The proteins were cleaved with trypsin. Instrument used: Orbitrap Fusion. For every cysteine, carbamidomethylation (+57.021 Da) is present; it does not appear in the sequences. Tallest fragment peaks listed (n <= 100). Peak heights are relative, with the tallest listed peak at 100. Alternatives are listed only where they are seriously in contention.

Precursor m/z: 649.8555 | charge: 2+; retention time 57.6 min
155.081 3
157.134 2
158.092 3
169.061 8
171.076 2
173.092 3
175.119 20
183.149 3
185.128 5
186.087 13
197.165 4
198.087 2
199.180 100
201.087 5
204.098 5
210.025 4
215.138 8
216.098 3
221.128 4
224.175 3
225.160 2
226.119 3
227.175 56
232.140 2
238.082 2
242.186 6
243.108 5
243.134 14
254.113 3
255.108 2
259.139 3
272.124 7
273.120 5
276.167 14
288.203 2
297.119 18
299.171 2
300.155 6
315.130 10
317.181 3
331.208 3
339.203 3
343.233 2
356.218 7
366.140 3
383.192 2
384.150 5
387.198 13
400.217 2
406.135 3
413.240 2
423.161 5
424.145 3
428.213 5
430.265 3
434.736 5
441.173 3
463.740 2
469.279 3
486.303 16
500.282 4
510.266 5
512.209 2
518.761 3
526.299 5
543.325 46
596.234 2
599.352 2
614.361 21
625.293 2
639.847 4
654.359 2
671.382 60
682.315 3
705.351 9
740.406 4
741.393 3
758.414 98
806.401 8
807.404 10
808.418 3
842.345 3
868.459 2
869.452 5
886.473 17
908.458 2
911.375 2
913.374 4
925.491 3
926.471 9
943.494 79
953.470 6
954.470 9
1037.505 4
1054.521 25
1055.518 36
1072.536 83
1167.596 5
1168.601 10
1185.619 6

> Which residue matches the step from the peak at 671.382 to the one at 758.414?
The step is 87.032; serine (S) has residue mass 87.032 and matches it.

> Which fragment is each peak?
199.180: a2
758.414: y8
1072.536: y11
943.494: y10
671.382: y7
227.175: b2
543.325: y5
1055.518: y11-NH3
1054.521: y11-H2O
614.361: y6
175.119: y1
297.119: int EGQ-H2O
886.473: y9
486.303: y4
276.167: y2
243.134: int LE
186.087: int GQ
1168.601: y12-NH3
315.130: int EGQ
926.471: y10-NH3
215.138: int IT
356.218: b3
1185.619: y12
300.155: int LEG
869.452: y9-NH3
526.299: y5-NH3
428.213: int LEGQ
434.736: y9-H2O^2+
273.120: int GQS
740.406: y8-H2O
469.279: y4-NH3
158.092: y1-NH3
259.139: y2-NH3
226.119: int AGP
925.491: y10-H2O
339.203: int AGPI
155.081: int GP
216.098: int QS
741.393: y8-NH3
198.087: int QS-H2O
463.740: y10-NH3^2+
255.108: int GQS-H2O
413.240: b4
868.459: y9-H2O
654.359: y7-NH3
299.171: y6-NH3^2+

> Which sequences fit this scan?
LLEGQSGAGPITR
ID confidence: almost certain
Likely co-fragmented peptide: KLTFTGSTEVGR/2 at m/z 648.35, with y2 232.140, b2 242.186, y3 331.208, b3 343.233, y7 705.351, y8 806.401, y9 953.470, y11 1167.596